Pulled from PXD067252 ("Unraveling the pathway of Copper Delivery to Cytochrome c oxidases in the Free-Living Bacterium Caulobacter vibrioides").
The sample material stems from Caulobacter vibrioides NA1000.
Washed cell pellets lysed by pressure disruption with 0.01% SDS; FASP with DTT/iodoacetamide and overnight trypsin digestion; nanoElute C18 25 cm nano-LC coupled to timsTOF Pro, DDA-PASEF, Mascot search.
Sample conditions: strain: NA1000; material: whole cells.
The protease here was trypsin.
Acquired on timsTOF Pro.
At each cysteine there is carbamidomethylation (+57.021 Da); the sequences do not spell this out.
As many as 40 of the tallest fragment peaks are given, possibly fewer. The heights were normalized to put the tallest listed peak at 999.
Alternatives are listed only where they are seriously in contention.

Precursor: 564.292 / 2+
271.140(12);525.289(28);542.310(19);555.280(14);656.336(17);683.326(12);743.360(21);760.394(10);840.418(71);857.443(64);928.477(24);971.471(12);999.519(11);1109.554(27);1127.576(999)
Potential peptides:
#1 AGAAPSMPNRR (prob. 99%)
Modified residues: none; Elemental formula: C45H78N18O14S; Explained intensity: 97%; Bond coverage: 6 of 10; Taxon: Caulobacter vibrioides; Observed mass: 1126.569 Da; Order not shown by the fragments: A1-G2, S6-M7, N9-R11
Annotation: 271.140 = b4, 525.289 = y4-NH3, 542.310 = y4, 555.280 = precursor-H2O++, 656.336 = y5-NH3, 683.326 = b8, 743.360 = y6-NH3, 760.394 = y6, 840.418 = y7-NH3, 857.443 = y7, 928.477 = y8, 999.519 = y9, 1127.576 = precursor